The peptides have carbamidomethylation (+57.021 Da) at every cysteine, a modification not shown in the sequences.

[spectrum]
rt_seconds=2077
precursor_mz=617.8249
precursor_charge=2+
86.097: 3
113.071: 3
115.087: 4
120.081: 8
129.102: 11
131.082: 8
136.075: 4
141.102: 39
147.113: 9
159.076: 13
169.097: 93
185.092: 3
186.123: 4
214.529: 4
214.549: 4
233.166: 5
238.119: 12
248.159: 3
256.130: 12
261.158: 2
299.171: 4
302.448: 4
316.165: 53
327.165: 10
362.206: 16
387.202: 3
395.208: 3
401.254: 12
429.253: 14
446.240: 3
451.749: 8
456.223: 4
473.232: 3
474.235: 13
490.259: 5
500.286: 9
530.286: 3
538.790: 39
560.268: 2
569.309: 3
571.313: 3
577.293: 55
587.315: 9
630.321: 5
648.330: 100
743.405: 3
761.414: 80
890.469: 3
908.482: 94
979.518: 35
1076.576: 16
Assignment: ASPAFLASQNTK, very strong, 99%
Modifications: none
Elemental formula: C54H87N15O18
Intensity explained: 92%
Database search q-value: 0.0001
From protein: Pregnancy zone protein (PZP, P20742)
Protein's organism: Homo sapiens
Residues whose order the peaks leave open: A1-S2
Assigned peaks: imm L/I 86.097 | imm F 120.081 | y1-H2O 129.102 | a2 131.082 | PA-CO internal 141.102 | y1 147.113 | b2 159.076 | PA internal 169.097 | SP internal 185.092 | FL-CO internal 233.166 | b3-H2O 238.119 | y2 248.159 | b3 256.130 | FL internal 261.158 | a4 299.171 | PAF internal 316.165 | b4 327.165 | y3 362.206 | a5 446.240 | b5-H2O 456.223 | y4-NH3 473.232 | b5 474.235 | y4 490.259 | PAFLA internal 500.286 | y10++ 538.790 | y5-NH3 560.268 | b6-H2O 569.309 | y5 577.293 | b6 587.315 | y6-H2O 630.321 | y6 648.330 | y7-H2O 743.405 | y7 761.414 | y8-H2O 890.469 | y8 908.482 | y9 979.518 | y10 1076.576

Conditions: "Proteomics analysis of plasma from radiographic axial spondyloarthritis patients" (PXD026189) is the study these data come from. The biological material was derived from Homo sapiens. Recorded for this sample: material: depleted plasma; treatment: adalimumab; clinical group: axial spondyloarthritis, non-responder. Digestion: trypsin. Run on Q Exactive HF.